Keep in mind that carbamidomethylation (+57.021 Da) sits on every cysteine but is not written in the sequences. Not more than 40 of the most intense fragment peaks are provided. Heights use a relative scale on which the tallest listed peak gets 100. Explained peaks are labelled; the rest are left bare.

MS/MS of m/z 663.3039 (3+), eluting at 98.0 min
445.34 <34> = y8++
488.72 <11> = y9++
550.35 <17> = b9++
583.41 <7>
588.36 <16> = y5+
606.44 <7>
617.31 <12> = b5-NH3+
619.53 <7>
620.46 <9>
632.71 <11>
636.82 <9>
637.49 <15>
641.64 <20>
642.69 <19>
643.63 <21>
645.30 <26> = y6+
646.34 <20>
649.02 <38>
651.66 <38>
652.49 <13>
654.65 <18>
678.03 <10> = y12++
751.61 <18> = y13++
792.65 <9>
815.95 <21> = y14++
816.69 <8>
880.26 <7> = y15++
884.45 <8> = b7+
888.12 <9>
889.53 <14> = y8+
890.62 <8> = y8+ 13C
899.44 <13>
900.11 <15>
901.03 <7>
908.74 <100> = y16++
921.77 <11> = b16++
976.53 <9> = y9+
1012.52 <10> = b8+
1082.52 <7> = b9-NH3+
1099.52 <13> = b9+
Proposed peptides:
  [Carbamyl]-EGQEFHLQSPFGPSPCK, 0.85
Chemical formula: C87H126N24O28S; Theoretical neutral mass: 1986.8894 Da; Explained intensity: 53%; Protein's organism: Bacillus subtilis; Residues the ladder does not order: H6-L7, P10-F11, P13-C16

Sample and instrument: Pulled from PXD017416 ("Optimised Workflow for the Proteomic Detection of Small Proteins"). The sample originates from Bacillus subtilis subsp. subtilis str. 168. Sample conditions: strain: 168 trp+; material: cells; extract: Lys-C digest; method: LTQ Orbitrap Elite, CID. Peptide fragmentation: CID. The fragment scans are low resolution (about ±0.5 m/z).